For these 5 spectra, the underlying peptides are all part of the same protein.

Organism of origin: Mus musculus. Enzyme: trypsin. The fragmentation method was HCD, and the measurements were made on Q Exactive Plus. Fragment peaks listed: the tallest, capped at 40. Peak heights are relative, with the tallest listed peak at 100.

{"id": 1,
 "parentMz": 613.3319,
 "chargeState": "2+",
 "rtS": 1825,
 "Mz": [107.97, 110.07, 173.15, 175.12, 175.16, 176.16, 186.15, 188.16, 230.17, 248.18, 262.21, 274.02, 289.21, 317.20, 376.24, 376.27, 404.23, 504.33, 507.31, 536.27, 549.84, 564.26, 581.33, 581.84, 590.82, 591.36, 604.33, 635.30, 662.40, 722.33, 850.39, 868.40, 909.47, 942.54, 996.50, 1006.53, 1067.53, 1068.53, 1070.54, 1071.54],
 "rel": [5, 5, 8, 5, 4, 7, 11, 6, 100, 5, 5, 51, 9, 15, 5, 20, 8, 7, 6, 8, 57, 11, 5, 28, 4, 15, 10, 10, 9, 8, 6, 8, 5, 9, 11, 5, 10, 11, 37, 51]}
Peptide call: [+229.1629]-SSC[+57.0215]ASQK[+229.1629]
Estimated confidence: 0.99
Annotation: {"whole tag": 230.17, "y1": 376.27, "b1": 317.20, "y3": 591.36, "b3": 564.26, "precursor-H2O^2": 604.33, "b4": 635.30, "a1": 289.21, "y4": 662.40, "b5": 722.33, "a3": 536.27, "b2": 404.23, "y2": 504.33, "b6": 850.39, "y6": 909.47, "a2": 376.24}

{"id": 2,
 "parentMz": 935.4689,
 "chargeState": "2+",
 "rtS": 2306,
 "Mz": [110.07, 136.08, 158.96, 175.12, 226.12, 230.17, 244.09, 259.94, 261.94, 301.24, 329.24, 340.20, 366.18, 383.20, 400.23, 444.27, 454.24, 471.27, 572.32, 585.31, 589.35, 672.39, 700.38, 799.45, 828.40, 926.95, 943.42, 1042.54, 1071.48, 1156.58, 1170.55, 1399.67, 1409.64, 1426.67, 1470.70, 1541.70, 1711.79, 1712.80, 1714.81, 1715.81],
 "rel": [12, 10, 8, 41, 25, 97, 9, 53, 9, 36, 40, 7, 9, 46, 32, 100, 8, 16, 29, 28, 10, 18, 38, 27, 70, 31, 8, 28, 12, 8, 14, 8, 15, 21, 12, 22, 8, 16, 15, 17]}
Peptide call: [+229.1629]-VDQQVQDNENAPQR
Estimated confidence: 0.90
Annotation: {"b2": 444.27, "whole tag": 230.17, "y7": 828.40, "y3-NH3": 383.20, "y1": 175.12, "b1": 329.24, "b4": 700.38, "a1": 301.24, "y3": 400.23, "precursor-NH3^2": 926.95, "b3": 572.32, "b7": 1042.54, "y5": 585.31, "b5": 799.45, "internal PQ": 226.12, "y13": 1541.70, "y12": 1426.67, "a4": 672.39, "y4": 471.27, "y12-NH3": 1409.64, "y10": 1170.55, "y9": 1071.48, "b11": 1470.70, "internal DQ": 244.09, "y8": 943.42, "y4-NH3": 454.24, "b10": 1399.67, "b8": 1156.58}

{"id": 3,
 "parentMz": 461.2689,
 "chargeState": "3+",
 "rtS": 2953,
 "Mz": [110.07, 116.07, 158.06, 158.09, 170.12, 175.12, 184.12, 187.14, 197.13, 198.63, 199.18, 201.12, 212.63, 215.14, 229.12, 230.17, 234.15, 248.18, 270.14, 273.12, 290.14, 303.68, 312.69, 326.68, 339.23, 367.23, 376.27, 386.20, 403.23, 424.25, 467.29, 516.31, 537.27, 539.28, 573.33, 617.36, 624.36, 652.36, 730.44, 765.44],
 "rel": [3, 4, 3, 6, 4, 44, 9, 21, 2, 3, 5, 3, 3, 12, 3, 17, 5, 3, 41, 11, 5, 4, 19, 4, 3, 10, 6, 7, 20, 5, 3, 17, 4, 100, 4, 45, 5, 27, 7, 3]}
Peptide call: [+229.1629]-HGDIITIIDR
Estimated confidence: 0.99
Annotation: {"b3": 539.28, "y5": 617.36, "y1": 175.12, "b3^2": 270.14, "b4": 652.36, "internal IT-CO": 187.14, "y3": 403.23, "y4": 516.31, "whole tag": 230.17, "internal IT": 215.14, "y2-NH3": 273.12, "b1": 367.23, "b1^2": 184.12, "y3-NH3": 386.20, "y6": 730.44, "y1-NH3": 158.09, "y2": 290.14, "a4": 624.36, "b2": 424.25, "b4^2": 326.68, "internal DI-CO": 201.12, "internal DI": 229.12, "Imm-H": 110.07, "b2^2": 212.63, "b5": 765.44, "a1": 339.23, "internal IT-H2O": 197.13}

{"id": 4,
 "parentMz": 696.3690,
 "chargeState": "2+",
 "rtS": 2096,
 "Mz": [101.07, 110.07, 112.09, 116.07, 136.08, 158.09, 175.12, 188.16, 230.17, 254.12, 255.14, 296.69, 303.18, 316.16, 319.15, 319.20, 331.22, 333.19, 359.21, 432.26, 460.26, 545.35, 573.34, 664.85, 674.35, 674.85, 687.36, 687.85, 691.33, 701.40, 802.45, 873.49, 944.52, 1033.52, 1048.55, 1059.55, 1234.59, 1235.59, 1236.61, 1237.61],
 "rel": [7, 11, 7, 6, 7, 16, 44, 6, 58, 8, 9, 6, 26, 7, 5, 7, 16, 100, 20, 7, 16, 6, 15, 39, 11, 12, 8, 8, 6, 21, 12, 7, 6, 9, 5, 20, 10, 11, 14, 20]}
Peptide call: [+229.1629]-ETLQTAADGTR
Estimated confidence: 0.99
Annotation: {"y3": 333.19, "whole tag": 230.17, "y1": 175.12, "b4": 701.40, "b1": 359.21, "b8": 1059.55, "b2": 460.26, "y1-NH3": 158.09, "a1": 331.22, "b3": 573.34, "b5": 802.45, "y10": 1033.52, "precursor-H2O^2": 687.36, "precursor-NH3^2": 687.85, "Imm-R-NH3": 112.09, "Imm-Q": 101.07, "b6": 873.49, "a2": 432.26, "y3-NH3": 316.16, "a3": 545.35, "y7": 691.33, "b7": 944.52}

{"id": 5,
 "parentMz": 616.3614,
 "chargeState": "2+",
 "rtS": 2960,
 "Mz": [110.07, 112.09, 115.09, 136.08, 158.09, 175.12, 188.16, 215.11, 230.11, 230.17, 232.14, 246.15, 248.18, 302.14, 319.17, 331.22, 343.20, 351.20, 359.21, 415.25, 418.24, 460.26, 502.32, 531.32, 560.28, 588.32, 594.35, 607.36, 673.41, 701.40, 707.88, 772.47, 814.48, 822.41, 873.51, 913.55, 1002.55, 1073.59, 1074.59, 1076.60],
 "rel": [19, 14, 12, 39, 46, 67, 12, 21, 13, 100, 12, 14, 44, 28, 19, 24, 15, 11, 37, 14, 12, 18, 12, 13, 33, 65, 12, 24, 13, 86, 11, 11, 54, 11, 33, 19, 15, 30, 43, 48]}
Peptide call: [+229.1629]-ETQLLVSGR
Estimated confidence: 0.99
Annotation: {"whole tag": 230.17, "b4": 701.40, "y1": 175.12, "b3": 588.32, "b5": 814.48, "y1-NH3": 158.09, "b1": 359.21, "y8": 873.51, "y3-NH3": 302.14, "a1": 331.22, "precursor-H2O^2": 607.36, "y2-NH3": 215.11, "y3": 319.17, "b6": 913.55, "b2": 460.26, "internal TQL": 343.20, "Imm-R-NH3": 112.09, "y5": 531.32, "a4": 673.41, "internal TQ": 230.11, "y2": 232.14, "y4": 418.24, "y7": 772.47}

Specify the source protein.
Proliferation marker protein Ki-67 (Mki67, E9PVX6).